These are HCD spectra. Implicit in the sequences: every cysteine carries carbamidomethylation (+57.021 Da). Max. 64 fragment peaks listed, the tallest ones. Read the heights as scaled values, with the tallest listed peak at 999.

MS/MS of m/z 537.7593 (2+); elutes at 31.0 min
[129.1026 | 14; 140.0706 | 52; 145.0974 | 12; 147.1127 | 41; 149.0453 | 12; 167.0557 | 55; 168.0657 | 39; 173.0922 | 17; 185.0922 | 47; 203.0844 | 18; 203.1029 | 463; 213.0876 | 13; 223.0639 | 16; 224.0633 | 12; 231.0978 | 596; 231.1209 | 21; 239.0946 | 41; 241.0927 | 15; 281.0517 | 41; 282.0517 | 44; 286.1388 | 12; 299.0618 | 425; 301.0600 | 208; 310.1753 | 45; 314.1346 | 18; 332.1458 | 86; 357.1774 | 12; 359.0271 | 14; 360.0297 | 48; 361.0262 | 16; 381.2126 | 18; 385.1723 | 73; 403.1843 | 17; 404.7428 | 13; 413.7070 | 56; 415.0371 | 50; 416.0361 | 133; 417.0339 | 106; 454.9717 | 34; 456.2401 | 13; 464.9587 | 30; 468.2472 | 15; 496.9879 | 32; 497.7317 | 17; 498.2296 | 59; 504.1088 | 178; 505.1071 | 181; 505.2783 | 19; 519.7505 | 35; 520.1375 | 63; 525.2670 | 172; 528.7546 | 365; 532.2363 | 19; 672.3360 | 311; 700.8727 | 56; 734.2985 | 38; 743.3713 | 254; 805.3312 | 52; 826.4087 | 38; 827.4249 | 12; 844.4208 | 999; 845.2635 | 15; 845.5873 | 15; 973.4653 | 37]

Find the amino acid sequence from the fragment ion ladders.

Neutral mass 1073.504 Da (precursor m/z 537.7593, 2+).

y fragments, read from the C-terminus, starting with one water and one proton (19.018):
y1 147.1127: +128.0949 = K
y2 310.1753: +163.0626 = Y
y3 381.2126: +71.0373 = A
y4 468.2472: +87.0346 = S
y5 525.2670: +57.0198 = G
y6 672.3360: +147.0690 = F
y7 743.3713: +71.0353 = A
y8 844.4208: +101.0495 = T
y9 973.4653: +129.0445 = E
From the last y ion to the whole peptide (MH+): 101.05 = T

b ions in order from the N-terminus, measured from a proton (1.007):
b2 231.0978: +230.0905 = a mass that would fit E + T, or M + V
b3 332.1458: +101.0480 = T
b4 403.1843: +71.0385 = A

It matches TETAFGSAYK, which is 1073.503 Da by calculation.

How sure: almost certain, 99%
Ions assigned:
mz,ion
129.1026,y1-H2O+
145.0974,int(TA-CO)
147.1127,y1+
173.0922,int(TA)
203.1029,a2+
213.0876,b2-H2O+
231.0978,b2+
310.1753,y2+
314.1346,b3-H2O+
332.1458,b3+
381.2126,y3+
385.1723,b4-H2O+
403.1843,b4+
413.7070,y8-H2O++
468.2472,y4+
525.2670,y5+
528.7546,p-H2O++
532.2363,b5-H2O+
672.3360,y6+
743.3713,y7+
826.4087,y8-H2O+
844.4208,y8+
973.4653,y9+